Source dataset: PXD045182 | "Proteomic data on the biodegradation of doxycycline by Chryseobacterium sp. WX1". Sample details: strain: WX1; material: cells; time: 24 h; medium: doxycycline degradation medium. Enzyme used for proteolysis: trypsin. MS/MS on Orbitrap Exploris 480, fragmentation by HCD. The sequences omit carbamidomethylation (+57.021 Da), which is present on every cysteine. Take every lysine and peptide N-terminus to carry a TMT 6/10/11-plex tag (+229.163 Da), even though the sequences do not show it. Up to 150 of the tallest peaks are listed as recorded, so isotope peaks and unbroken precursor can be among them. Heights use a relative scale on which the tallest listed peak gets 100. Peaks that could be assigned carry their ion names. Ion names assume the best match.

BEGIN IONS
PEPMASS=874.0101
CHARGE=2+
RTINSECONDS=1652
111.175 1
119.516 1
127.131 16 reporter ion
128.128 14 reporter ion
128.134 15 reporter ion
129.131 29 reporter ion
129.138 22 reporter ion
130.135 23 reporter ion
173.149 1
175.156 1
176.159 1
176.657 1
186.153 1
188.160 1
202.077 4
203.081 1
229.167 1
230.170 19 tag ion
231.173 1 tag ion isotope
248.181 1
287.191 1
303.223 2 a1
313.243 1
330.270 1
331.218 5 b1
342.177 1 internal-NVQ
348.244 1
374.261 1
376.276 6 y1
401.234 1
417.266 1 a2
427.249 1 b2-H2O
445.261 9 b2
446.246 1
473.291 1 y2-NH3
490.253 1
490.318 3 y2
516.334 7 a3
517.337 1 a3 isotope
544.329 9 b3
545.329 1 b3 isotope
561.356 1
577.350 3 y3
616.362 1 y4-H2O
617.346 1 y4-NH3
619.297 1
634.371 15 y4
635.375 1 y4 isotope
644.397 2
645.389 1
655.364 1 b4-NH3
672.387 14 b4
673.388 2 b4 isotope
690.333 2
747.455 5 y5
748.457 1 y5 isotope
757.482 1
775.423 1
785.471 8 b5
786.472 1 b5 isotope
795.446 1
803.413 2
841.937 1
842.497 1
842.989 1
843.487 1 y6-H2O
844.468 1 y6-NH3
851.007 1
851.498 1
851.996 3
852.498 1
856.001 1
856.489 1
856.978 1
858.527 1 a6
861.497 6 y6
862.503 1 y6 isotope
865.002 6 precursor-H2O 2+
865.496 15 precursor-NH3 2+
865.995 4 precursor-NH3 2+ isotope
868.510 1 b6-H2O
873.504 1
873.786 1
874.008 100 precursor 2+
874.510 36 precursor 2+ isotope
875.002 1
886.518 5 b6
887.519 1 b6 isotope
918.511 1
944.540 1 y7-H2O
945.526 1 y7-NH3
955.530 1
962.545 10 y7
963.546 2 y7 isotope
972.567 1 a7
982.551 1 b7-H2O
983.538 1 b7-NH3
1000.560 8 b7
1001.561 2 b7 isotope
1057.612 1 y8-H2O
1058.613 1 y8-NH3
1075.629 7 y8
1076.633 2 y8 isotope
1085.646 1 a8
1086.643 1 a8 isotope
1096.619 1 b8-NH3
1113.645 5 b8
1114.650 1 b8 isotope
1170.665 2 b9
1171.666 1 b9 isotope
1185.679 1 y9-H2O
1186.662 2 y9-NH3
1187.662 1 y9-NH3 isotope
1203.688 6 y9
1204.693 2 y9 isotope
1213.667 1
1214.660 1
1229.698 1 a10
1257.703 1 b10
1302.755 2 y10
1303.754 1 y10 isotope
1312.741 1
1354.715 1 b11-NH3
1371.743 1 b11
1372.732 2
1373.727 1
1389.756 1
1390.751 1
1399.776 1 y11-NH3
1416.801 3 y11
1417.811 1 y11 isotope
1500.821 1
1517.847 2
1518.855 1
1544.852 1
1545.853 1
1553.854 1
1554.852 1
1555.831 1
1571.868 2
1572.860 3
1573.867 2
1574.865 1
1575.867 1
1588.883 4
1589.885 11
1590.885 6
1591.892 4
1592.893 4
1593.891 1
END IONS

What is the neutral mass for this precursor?
1746.006 Da; that is (m/z − 1.00728) times 2.

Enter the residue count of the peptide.
12 residues long.

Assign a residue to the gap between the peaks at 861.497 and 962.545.
gap=101.048; residue=threonine (T); residue mass=101.048

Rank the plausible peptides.
TNVQLTNIGSNK, near certain, 99%

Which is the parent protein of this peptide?
Transporter (AOB46_13465, A0A0N0ZVD5, Chryseobacterium indologenes), residues 200 to 211; it is shared, with other genes numbering 3.

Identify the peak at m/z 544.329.
m/z 544.329 is labelled b3, which refers to the first 3 residues (TNV), charge 1+.

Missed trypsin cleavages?
No site was missed.

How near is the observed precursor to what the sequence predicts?
Error +0.9 ppm vs. calculated m/z 874.0093.